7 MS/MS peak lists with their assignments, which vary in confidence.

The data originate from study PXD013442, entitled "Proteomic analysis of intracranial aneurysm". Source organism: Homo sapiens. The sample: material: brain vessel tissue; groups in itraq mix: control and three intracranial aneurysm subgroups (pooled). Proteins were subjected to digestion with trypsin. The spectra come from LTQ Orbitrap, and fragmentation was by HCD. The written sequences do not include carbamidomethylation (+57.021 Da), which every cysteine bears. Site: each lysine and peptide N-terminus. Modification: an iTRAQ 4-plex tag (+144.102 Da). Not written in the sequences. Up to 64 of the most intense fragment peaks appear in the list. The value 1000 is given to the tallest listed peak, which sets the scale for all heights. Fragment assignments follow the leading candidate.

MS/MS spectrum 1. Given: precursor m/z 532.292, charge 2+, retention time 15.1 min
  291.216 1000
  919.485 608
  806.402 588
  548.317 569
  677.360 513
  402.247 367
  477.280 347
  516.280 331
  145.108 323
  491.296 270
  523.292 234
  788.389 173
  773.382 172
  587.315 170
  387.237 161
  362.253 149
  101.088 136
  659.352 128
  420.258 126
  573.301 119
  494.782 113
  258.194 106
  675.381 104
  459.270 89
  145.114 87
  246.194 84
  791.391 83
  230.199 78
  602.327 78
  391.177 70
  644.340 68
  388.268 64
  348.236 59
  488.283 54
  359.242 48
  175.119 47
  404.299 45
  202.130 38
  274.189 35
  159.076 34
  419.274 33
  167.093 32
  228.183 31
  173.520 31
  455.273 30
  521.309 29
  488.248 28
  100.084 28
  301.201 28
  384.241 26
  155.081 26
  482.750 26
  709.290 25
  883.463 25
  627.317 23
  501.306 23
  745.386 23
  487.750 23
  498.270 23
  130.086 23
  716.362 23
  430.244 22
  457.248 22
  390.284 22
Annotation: 291.22 is y1 | 348.24 is y2 | 477.28 is y3 | 548.32 is y4 | 677.36 is y5 | 387.24 is b2 | 516.28 is b3 | 587.32 is b4 | 716.36 is b5 | 773.38 is b6 | 274.19 is y1-NH3 | 459.27 is y3-H2O | 659.35 is y5-H2O | 498.27 is b3-H2O | 359.24 is a2 | 488.28 is a3 | 745.39 is a6 | 523.29 is p-H2O 2+ | 145.11 is whole tag
Sequences that fit:
* ELEAEGK, 35%
* LEEAEGK, 35%
* anything else, 30%
Two adjacent residues could be the other way round.

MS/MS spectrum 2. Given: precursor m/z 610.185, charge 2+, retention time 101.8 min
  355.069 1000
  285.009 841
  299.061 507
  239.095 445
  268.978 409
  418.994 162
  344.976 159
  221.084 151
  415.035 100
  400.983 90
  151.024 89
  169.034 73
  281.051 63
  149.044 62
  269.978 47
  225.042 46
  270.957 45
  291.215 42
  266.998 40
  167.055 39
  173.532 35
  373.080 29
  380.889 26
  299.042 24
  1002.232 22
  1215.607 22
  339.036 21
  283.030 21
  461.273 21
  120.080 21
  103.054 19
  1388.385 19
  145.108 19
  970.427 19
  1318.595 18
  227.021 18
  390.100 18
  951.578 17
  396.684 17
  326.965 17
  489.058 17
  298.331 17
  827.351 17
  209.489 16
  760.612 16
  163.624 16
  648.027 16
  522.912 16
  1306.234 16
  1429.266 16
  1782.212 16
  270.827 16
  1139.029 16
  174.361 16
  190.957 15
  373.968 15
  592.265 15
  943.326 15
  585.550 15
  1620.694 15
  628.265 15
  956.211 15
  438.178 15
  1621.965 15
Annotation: no ion series assigned
Sequences that fit: none found

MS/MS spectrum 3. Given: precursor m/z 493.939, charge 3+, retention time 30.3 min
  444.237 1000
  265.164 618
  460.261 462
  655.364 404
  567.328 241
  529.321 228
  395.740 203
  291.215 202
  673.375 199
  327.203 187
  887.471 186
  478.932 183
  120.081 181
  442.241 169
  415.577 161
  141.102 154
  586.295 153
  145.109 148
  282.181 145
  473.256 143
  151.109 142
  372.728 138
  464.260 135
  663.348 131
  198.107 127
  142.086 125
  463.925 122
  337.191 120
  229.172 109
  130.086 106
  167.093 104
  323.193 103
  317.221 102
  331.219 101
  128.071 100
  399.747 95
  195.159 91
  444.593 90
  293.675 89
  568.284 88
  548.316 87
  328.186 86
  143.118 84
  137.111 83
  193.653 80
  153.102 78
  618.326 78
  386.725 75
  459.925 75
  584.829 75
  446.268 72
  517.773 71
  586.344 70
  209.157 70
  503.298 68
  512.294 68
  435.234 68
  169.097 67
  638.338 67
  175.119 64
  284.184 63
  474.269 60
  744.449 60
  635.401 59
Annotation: 175.12 is y1 | 446.27 is y4 | 151.11 is b1 2+ | 395.74 is b6 2+ | 460.26 is b7 2+ | 517.77 is b8 2+ | 145.11 is whole tag
Sequences that fit:
* RAVVGYEDGTIR, 40%
* anything else, 60%

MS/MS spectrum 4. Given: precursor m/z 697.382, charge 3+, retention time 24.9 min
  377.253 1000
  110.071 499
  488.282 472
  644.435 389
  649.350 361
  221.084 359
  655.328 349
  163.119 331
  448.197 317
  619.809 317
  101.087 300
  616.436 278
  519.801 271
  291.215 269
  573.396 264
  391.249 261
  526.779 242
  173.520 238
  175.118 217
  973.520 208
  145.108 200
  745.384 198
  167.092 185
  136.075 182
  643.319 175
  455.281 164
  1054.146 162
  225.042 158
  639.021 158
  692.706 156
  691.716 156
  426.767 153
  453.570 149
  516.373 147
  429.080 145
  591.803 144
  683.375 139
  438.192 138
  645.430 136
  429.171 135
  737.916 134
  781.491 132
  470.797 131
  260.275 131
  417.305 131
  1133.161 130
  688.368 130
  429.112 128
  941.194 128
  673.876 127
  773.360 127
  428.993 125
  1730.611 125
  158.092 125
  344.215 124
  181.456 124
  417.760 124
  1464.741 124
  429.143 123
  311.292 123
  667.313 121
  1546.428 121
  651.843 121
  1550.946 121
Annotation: no ion series assigned
Sequences that fit: no peptide assigned

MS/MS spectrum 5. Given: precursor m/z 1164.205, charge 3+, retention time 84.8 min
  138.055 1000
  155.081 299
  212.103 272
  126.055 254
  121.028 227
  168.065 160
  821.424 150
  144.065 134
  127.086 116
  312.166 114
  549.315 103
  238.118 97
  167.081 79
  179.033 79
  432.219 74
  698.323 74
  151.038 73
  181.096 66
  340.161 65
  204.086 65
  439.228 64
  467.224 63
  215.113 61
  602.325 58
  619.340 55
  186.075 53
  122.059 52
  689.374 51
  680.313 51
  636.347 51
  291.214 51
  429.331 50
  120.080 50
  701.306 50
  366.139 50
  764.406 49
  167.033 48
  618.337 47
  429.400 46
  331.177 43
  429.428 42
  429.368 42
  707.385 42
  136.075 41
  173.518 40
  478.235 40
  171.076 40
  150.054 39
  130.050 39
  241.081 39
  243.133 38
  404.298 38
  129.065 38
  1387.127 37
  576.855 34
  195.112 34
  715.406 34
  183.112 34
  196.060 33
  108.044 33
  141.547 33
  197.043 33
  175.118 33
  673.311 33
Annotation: 549.32 is b3 | 636.35 is b4 | 707.39 is b5 | 764.41 is b6 | 821.42 is b7 | 618.34 is b4-H2O | 689.37 is b5-H2O | 120.08 is imm(F) | 136.08 is imm(Y)
Sequences that fit:
* LYQSAGGMPGGMPGGFPGGGAPPSGGASSGPTIEEVD, 60%
* anything else, 40%

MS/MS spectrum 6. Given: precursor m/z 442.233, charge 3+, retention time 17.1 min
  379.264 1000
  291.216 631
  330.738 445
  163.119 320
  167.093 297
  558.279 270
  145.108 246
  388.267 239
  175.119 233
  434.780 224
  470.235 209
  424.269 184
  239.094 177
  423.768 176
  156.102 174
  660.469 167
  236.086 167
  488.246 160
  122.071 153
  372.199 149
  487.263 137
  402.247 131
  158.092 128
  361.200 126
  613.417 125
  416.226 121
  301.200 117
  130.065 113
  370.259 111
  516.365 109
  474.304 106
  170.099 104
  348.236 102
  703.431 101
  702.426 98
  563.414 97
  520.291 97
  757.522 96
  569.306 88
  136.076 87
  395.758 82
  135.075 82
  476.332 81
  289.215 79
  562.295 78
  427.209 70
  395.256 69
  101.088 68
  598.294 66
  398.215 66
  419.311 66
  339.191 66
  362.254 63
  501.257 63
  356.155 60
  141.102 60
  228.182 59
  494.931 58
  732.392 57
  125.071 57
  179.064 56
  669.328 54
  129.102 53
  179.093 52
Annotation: no ion series assigned
Sequences that fit: none found

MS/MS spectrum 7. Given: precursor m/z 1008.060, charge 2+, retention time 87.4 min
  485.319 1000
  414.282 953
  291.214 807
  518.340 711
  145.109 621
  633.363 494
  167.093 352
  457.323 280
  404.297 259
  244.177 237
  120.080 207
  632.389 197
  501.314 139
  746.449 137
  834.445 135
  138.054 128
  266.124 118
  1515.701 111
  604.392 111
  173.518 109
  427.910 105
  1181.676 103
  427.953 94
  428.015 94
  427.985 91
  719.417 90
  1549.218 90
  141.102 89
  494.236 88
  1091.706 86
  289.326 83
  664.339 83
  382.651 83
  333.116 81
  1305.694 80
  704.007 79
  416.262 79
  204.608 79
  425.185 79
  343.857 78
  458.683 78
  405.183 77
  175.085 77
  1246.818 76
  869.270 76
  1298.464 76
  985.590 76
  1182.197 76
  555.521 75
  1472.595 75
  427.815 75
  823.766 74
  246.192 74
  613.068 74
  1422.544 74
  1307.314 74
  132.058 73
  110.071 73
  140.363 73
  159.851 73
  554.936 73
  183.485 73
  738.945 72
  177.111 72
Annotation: no ion series assigned
Sequences that fit: unidentified